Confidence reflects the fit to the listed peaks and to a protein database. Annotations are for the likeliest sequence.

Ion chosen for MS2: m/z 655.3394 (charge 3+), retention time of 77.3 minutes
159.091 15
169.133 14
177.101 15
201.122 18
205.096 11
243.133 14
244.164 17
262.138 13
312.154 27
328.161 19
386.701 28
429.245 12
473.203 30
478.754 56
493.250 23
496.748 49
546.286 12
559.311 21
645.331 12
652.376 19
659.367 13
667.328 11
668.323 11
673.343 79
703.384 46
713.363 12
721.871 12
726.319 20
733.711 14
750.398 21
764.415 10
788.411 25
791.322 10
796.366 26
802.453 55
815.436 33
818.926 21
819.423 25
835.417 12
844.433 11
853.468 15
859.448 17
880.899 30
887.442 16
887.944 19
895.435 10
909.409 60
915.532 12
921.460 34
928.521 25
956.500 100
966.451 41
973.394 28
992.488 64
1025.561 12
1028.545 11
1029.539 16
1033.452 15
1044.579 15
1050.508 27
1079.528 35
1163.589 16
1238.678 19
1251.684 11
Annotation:
- 652.376: y6
- 815.436: y7
- 928.521: y8
- 1238.678: y11
- 818.926: y14++
- 546.286: y14+++
- 328.161: b3
- 726.319: b6
- 159.091: imm. W
- 819.423: y14++ iso1
Ranking:
* [Carbamidomethyl]-VGNPWDPNVLYGPLHTK: 35%
Measured neutral mass: 1962.996 Da

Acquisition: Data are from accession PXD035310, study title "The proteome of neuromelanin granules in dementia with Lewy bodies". The origin of the sample is Homo sapiens. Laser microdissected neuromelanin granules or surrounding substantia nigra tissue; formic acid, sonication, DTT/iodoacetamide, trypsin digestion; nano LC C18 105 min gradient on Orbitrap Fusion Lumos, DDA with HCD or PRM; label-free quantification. The proteins underwent trypsin digestion. The mass spectrometer used was Orbitrap Fusion Lumos, with HCD as the fragmentation method.